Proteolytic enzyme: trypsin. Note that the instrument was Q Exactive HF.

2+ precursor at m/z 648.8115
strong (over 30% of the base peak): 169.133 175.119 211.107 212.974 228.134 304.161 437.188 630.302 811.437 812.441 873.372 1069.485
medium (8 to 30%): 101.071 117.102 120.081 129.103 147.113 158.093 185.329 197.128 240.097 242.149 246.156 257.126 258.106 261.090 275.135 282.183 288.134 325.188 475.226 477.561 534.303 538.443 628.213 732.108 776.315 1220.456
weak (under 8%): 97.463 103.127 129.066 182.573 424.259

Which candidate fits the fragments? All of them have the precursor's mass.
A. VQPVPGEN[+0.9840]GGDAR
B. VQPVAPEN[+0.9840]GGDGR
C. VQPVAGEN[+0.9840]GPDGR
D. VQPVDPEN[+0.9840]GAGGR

Selected: A, VQPVPGEN[+0.9840]GGDAR. Matched fragment ions of the b and y series: 10 for A, 7 for B, 7 for C and 7 for D.

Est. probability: 95%
Explained peaks: {"Q immonium": 101.071, "y(1)-NH3": 158.093, "internal PV-CO": 169.133, "y(1)": 175.119, "internal PV": 197.128, "b(2)-NH3": 211.107, "b(2)": 228.134, "y(2)": 246.156, "b(3)": 325.188, "b(4)": 424.259, "y(9)++": 437.188, "y(5)": 475.226, "y(8)": 776.315, "y(9)": 873.372, "y(11)": 1069.485}